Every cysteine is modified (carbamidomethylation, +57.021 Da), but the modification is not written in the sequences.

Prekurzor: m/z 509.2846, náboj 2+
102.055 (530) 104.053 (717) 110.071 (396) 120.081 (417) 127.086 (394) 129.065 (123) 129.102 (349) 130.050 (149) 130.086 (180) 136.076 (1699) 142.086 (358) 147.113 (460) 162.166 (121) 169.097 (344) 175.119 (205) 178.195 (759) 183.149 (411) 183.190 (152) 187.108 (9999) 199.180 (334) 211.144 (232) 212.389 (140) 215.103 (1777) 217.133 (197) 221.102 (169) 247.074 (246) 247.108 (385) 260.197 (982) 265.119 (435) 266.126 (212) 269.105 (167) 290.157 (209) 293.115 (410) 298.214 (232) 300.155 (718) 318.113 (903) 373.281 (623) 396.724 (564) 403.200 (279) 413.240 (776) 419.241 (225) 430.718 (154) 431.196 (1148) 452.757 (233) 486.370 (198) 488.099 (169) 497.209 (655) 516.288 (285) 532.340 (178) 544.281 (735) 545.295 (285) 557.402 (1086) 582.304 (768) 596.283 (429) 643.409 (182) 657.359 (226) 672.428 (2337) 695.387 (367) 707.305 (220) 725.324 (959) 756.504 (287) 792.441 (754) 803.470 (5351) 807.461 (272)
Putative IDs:
1. DVMDALILK: near certain
Monoisotopic mass: 1016.5576 Da
Cleavages seen: 7 of 8
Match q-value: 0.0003
From protein: Leucine-rich repeat-containing protein 47 (LRRC47, Q8N1G4)
Position in protein: 494-502
What each peak is:
* 147.113 = y1
* 260.197 = y2
* 373.281 = y3
* 486.370 = y4
* 557.402 = y5
* 672.428 = y6
* 803.470 = y7
* 215.103 = b2
* 129.102 = y1-H2O
* 130.086 = y1-NH3
* 187.108 = a2
* 247.074 = internal MD
* 298.214 = internal ALI
* 300.155 = internal DAL
* 318.113 = internal MDA
* 413.240 = internal DALI
* 431.196 = internal MDAL
* 104.053 = imm M
Probable co-eluting peptide: LLPLYFPR, charge 2, m/z 509.81; its peaks: y1 175.119, y3 419.241, y4 582.304, y5 695.387, y6 792.441

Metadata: organism=Homo sapiens. Sample details: material: retinal pigment epithelium, organelle-enriched fraction; clinical group: no AMD (Minnesota Grading System stage 1). Peptides were produced with trypsin as the protease. MS used: Orbitrap Fusion Lumos.